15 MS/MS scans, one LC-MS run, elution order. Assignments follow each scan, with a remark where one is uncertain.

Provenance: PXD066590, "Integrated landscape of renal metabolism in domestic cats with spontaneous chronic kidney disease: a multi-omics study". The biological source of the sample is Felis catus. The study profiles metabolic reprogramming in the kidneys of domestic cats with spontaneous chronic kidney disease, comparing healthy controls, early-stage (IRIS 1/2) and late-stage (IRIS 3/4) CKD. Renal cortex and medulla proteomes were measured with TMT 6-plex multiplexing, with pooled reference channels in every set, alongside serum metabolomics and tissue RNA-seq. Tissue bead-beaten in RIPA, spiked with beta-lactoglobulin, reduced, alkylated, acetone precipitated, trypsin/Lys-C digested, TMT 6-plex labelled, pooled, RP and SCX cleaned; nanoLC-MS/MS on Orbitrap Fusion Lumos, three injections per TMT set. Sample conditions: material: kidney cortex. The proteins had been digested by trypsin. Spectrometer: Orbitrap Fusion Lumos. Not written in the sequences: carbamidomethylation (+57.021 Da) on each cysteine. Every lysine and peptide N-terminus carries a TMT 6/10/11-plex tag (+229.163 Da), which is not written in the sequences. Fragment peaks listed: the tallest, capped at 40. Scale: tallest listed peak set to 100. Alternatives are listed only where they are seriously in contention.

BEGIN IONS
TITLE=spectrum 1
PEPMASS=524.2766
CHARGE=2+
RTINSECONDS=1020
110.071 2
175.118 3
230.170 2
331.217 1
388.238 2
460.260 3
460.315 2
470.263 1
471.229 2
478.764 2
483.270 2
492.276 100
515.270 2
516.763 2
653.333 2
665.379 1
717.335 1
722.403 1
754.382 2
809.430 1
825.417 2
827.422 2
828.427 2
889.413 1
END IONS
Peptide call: TGPPM[Oxidation]GSR
Estimated probability: 0.90
Chemical formula: C40[13C]4H75N12[15N]O14S
Measured neutral mass: 1046.539 Da
Ion assignments:
- 175.118: y1
- 230.170: tag ion
- 331.217: b1
- 388.238: b2
- 492.276: precursor-CH4SO^2+
- 515.270: precursor-H2O^2+
- 653.333: y7-CH4SO
- 665.379: b5-CH4SO
- 717.335: y7
- 722.403: b6-CH4SO
- 809.430: b7-CH4SO

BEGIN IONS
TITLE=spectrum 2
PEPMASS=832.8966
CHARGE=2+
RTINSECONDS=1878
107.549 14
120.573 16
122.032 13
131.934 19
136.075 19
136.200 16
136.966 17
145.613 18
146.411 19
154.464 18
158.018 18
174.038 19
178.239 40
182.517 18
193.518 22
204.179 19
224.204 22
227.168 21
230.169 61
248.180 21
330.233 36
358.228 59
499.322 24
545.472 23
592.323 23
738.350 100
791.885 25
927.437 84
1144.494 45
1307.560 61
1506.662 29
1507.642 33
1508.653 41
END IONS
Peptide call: QYAGYDYSQQGR
Estimated probability: 0.90
Chemical formula: C70[13C]4H106N19[15N]O24
Measured neutral mass: 1663.779 Da
Ion assignments:
- 136.075: immonium Y
- 230.169: tag ion
- 330.233: a1
- 358.228: b1
- 592.323: b3
- 738.350: y6
- 927.437: b6
- 1144.494: y10
- 1307.560: y11

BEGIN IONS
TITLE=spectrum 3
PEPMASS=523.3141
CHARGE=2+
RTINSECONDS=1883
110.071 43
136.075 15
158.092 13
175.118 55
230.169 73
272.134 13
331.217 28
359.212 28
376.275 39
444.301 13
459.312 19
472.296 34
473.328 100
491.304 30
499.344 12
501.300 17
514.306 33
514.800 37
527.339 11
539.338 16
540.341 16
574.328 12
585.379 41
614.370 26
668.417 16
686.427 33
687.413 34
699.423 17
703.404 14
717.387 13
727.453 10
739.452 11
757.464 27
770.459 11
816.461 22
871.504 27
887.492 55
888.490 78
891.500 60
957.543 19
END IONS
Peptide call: EILTANR
Estimated probability: 0.99
Chemical formula: C42[13C]4H81N12[15N]O14
Measured neutral mass: 1044.614 Da
Ion assignments:
- 158.092: y1-NH3
- 175.118: y1
- 230.169: tag ion
- 272.134: y2-NH3
- 331.217: a1
- 359.212: b1
- 444.301: a2
- 472.296: b2
- 514.306: precursor-H2O^2+
- 514.800: precursor-NH3^2+
- 574.328: y5
- 585.379: b3
- 668.417: b4-H2O
- 686.427: b4
- 687.413: y6
- 739.452: b5-H2O
- 757.464: b5
- 871.504: b6

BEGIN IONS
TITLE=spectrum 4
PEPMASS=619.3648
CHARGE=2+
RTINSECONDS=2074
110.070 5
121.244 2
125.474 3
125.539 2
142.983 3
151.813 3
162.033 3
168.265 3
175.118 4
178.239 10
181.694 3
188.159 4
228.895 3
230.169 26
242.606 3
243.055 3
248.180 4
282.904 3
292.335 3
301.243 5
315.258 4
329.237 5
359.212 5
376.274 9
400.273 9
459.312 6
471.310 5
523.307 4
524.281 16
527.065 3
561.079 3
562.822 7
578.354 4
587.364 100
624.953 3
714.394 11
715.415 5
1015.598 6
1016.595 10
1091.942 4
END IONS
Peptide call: VAVTDM[Oxidation]K
Estimated probability: 0.90
Chemical formula: C48[13C]8H98N10[15N]2O16S
Measured neutral mass: 1236.715 Da
Ion assignments:
- 230.169: tag ion
- 301.243: a1
- 329.237: b1
- 376.274: y1
- 400.273: b2
- 459.312: y2-CH4SO
- 523.307: y2
- 587.364: precursor-CH4SO^2+
- 715.415: b5

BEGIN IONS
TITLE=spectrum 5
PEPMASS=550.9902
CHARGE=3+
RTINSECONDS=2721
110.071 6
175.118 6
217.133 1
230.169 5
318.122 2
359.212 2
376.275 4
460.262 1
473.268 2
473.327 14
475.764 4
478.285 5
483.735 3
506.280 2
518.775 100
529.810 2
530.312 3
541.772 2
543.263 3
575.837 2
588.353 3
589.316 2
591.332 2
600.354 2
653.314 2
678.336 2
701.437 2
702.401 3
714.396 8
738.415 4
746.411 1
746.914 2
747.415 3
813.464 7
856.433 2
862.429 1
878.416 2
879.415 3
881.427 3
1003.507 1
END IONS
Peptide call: VEAANVHIDPK
Estimated probability: 0.99
Chemical formula: C68[13C]8H125N17[15N]2O21
Measured neutral mass: 1649.949 Da
Ion assignments:
- 110.071: immonium H
- 230.169: tag ion
- 376.275: y1
- 473.327: y2
- 475.764: b7^2+
- 588.353: y3
- 600.354: b4
- 701.437: y4
- 714.396: b5
- 813.464: b6

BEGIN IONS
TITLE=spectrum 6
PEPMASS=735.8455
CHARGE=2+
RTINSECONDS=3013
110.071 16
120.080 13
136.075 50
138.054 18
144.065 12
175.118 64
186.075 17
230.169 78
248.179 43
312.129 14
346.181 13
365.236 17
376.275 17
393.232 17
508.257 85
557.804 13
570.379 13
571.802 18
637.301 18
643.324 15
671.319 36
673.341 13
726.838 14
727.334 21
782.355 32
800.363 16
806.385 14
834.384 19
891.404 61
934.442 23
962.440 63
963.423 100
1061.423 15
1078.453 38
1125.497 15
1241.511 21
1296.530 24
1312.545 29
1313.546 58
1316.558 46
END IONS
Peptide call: YDYYGAYGNR
Estimated probability: 0.99
Chemical formula: C65[13C]4H92N15[15N]O20
Measured neutral mass: 1469.676 Da
Ion assignments:
- 136.075: immonium Y
- 175.118: y1
- 230.169: tag ion
- 346.181: y3
- 365.236: a1
- 393.232: b1
- 508.257: b2
- 637.301: y6
- 643.324: a3
- 671.319: b3
- 726.838: precursor-H2O^2+
- 727.334: precursor-NH3^2+
- 800.363: y7
- 806.385: a4
- 834.384: b4
- 891.404: b5
- 934.442: a6
- 962.440: b6
- 963.423: y8
- 1061.423: y9-NH3
- 1078.453: y9
- 1125.497: b7

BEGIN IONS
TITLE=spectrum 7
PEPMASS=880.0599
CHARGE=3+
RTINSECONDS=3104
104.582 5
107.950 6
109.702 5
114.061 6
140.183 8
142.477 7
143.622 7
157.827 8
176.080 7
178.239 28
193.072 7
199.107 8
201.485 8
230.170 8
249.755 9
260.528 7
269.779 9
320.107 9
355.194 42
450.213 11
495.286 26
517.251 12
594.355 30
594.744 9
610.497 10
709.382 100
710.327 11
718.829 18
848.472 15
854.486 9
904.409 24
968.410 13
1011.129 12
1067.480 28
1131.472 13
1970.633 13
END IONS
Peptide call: QHVDPEGTGGNDAYCNLMM[Oxidation]QR
Estimated probability: 0.80
Not ruled out: QHVDPEGTGGNDAYCNLM[Oxidation]MQR (0.10)
The doubt is over which residue is modified.
Measured neutral mass: 2637.158 Da
Ion assignments, taking the likeliest candidate:
- 230.170: tag ion
- 355.194: b4^2+
- 450.213: y3
- 495.286: b2
- 517.251: y4-CH4SO
- 594.355: b3
- 709.382: b4
- 718.829: b12^2+
- 904.409: y7-CH4SO
- 968.410: y7
- 1067.480: y8-CH4SO
- 1131.472: y8

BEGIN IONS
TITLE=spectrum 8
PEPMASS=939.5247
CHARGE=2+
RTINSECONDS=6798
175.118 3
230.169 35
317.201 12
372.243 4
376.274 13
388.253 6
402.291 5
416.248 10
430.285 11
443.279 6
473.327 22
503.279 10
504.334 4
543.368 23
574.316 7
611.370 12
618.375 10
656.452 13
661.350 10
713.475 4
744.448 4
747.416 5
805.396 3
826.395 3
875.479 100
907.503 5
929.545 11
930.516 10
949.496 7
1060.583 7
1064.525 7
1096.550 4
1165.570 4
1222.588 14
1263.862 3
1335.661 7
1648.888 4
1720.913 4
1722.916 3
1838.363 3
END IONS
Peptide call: SLLLGTDMAENQK
Estimated probability: 0.99
Chemical formula: C75[13C]8H142N18[15N]2O26S
Measured neutral mass: 1877.035 Da
Ion assignments:
- 230.169: tag ion
- 317.201: b1
- 376.274: y1
- 402.291: a2
- 430.285: b2
- 504.334: y2
- 543.368: b3
- 618.375: y3
- 656.452: b4
- 713.475: b5
- 747.416: y4
- 929.545: b7
- 930.516: precursor-H2O^2+
- 949.496: y6
- 1060.583: b8
- 1064.525: y7
- 1165.570: y8
- 1222.588: y9
- 1335.661: y10

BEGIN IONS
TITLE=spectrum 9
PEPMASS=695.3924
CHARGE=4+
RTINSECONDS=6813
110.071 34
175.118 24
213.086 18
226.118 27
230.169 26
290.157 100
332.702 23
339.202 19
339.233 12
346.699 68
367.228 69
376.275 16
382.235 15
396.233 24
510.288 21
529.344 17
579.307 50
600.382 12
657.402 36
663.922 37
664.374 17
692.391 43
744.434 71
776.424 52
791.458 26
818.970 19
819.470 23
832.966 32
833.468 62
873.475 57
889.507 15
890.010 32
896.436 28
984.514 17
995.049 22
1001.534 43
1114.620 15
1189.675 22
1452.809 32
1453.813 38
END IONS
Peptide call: HPDLVVEVAHPQIIQESGAQILR
Estimated probability: 0.99
Chemical formula: C121[13C]4H205N34[15N]O36
Measured neutral mass: 2777.540 Da
Ion assignments:
- 110.071: immonium H
- 175.118: y1
- 213.086: int. PD
- 226.118: int. PQ
- 230.169: tag ion
- 290.157: b3^2+
- 339.202: int. PQI
- 339.233: a1
- 346.699: b4^2+
- 367.228: b1
- 396.233: b5^2+
- 510.288: b7^2+
- 529.344: y4
- 579.307: b3
- 600.382: y5
- 657.402: y6
- 692.391: b4
- 744.434: y7
- 776.424: b12^2+
- 791.458: b5
- 832.966: b13^2+
- 833.468: b13^2+ isotope
- 873.475: y8
- 889.507: b14^2+
- 890.010: b14^2+ isotope
- 984.514: y9-NH3
- 1001.534: y9
- 1114.620: y10
- 1189.675: b9
- 1452.809: y13
- 1453.813: y13 isotope

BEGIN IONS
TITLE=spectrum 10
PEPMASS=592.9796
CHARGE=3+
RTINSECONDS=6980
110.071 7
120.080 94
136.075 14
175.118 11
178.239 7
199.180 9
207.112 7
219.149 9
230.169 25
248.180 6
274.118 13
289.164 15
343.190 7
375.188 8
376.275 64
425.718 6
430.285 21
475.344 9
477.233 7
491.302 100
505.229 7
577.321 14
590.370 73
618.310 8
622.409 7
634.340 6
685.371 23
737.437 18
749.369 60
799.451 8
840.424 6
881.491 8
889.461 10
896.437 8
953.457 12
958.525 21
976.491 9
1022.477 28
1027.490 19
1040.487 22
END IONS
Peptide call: TVM[Oxidation]GDFGSFVDK
Estimated probability: 0.99
Chemical formula: C74[13C]8H127N15[15N]2O24S
Measured neutral mass: 1775.917 Da
Ion assignments:
- 120.080: immonium F
- 230.169: tag ion
- 376.275: y1
- 430.285: b2
- 491.302: y2
- 577.321: b3
- 590.370: y3
- 634.340: b4
- 685.371: b5-CH4SO
- 737.437: y4
- 749.369: b5
- 881.491: y6
- 889.461: b7-CH4SO
- 896.437: b6
- 953.457: b7
- 976.491: b8-CH4SO
- 1022.477: b8-H2O
- 1040.487: b8

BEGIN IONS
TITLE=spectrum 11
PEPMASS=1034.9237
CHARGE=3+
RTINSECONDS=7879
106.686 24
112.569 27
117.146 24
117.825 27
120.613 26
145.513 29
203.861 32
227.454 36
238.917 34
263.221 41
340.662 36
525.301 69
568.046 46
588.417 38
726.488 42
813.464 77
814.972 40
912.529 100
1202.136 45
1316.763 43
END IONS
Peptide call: EVANAVVHPLGQALGTPSVAGSESLLK
Estimated probability: 0.60
Measured neutral mass: 3101.749 Da
Ion assignments:
- 525.301: b8^2+
- 813.464: b6
- 814.972: b14^2+
- 912.529: b7
- 1316.763: b11

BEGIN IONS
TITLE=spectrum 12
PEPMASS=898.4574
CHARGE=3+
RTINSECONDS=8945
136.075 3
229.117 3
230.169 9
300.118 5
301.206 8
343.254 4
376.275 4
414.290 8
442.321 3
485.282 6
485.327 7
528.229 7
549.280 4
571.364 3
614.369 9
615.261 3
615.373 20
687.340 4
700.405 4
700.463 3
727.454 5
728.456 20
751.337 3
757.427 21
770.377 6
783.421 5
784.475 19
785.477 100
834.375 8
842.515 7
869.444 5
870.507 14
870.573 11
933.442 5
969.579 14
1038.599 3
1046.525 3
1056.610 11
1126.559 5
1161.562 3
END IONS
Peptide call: LVEEGIVSPSDLDLVM[Oxidation]SDGLGM[Oxidation]R
Estimated probability: 0.90
Chemical formula: C111[13C]4H194N27[15N]O41S2
Measured neutral mass: 2692.350 Da
Ion assignments:
- 230.169: tag ion
- 300.118: int. PSD
- 343.254: b1
- 442.321: b2
- 485.282: y5-CH4SO
- 528.229: int. PSDLD
- 549.280: y5
- 571.364: b3
- 687.340: y7-CH4SO
- 700.405: b4
- 751.337: y7
- 757.427: b5
- 834.375: y8-CH4SO
- 842.515: a6
- 870.507: b6
- 933.442: y9-CH4SO
- 969.579: b7
- 1038.599: b8-H2O
- 1046.525: y10-CH4SO
- 1056.610: b8

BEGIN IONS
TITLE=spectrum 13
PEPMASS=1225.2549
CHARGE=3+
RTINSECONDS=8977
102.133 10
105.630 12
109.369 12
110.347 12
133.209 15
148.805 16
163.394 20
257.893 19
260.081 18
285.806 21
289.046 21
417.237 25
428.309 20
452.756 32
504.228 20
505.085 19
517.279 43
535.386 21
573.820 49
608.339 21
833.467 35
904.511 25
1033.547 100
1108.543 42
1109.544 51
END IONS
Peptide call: VVYGGGAAEISCALAVSQEADQCPTLEQYAMR
Estimated probability: 0.60
Measured neutral mass: 3672.743 Da
Ion assignments:
- 428.309: b2
- 833.467: b7
- 904.511: b8
- 1033.547: b9
- 1108.543: y9
- 1109.544: y9 isotope

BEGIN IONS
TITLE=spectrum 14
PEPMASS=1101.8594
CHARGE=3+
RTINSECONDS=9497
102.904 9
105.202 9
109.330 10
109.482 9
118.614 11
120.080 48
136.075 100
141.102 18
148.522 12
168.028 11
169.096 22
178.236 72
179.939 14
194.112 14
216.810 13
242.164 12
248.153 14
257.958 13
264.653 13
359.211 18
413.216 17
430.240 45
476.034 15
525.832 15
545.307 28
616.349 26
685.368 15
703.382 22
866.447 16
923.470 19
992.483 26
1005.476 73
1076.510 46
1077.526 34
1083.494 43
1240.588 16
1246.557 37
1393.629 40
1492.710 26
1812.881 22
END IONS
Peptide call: EVGTSYGCYFVPAFSGLYAPYWEPSAR
Estimated probability: 0.90
Chemical formula: C153[13C]4H216N33[15N]O43S
Measured neutral mass: 3302.556 Da
Ion assignments:
- 120.080: immonium F
- 136.075: immonium Y
- 141.102: int. PA-CO
- 169.096: int. PA
- 359.211: b1
- 413.216: y4-NH3
- 430.240: y4
- 616.349: b4
- 685.368: b5-H2O
- 703.382: b5
- 866.447: b6
- 923.470: b7
- 1005.476: y8
- 1076.510: y9
- 1083.494: b8
- 1246.557: b9
- 1393.629: b10
- 1492.710: b11

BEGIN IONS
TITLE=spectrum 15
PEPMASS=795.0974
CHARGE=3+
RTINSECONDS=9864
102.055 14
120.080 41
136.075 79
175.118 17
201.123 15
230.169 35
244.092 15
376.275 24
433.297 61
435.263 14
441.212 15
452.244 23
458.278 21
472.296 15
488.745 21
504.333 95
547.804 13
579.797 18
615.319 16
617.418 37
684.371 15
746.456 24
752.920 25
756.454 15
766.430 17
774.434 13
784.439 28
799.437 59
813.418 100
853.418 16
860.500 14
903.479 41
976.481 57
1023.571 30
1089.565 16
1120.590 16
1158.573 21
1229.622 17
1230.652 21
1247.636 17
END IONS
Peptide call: DLPEEYLSAIYNEIAGK
Estimated probability: 0.99
Chemical formula: C103[13C]8H173N21[15N]2O34
Measured neutral mass: 2382.270 Da
Ion assignments:
- 102.055: immonium E
- 136.075: immonium Y
- 201.123: int. LS
- 230.169: tag ion
- 244.092: int. NE
- 376.275: y1
- 433.297: y2
- 458.278: b2
- 504.333: y3
- 617.418: y4
- 684.371: b4
- 746.456: y5
- 813.418: b5
- 860.500: y6
- 976.481: b6
- 1023.571: y7
- 1089.565: b7
- 1229.622: b9-H2O
- 1247.636: b9